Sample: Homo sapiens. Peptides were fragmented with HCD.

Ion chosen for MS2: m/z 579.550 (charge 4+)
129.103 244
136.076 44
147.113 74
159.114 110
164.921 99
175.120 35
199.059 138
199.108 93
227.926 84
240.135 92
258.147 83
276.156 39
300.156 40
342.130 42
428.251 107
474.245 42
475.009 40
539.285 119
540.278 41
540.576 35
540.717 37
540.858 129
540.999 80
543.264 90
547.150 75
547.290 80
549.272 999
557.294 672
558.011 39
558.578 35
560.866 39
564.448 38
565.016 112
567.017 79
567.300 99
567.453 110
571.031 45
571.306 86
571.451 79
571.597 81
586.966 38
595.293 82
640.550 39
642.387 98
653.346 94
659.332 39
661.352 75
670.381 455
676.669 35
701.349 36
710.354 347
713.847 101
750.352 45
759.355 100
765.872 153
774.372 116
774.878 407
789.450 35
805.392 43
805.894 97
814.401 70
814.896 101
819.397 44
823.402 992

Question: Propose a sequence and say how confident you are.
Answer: KEGLELPEDEEEKKKQEEK (0.99)

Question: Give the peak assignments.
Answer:
549.272	y_13+++
823.402	y_13++
557.294	b_5
670.381	b_6
774.878	y_12++
710.354	y_11++
129.103	y_1-H2O
765.872	y_12-H2O++
539.285	b_5-H2O
428.251	b_4
814.896	y_13-NH3++
642.387	a_6
653.346	b_6-NH3
240.135	b_2-H2O
258.147	b_2
661.352	y_5
147.113	y_1
814.401	y_13-H2O++
819.397	b_14-NH3++
342.130	internal PED
300.156	internal EGL
276.156	y_2
586.966	y_14+++
701.349	y_11-H2O++
789.450	y_6

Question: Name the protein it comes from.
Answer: Putative heat shock protein HSP 90-alpha A5 (HSP90AA5P, Q58FG0), residues 231 to 249; number of other genes with the same peptide: 1.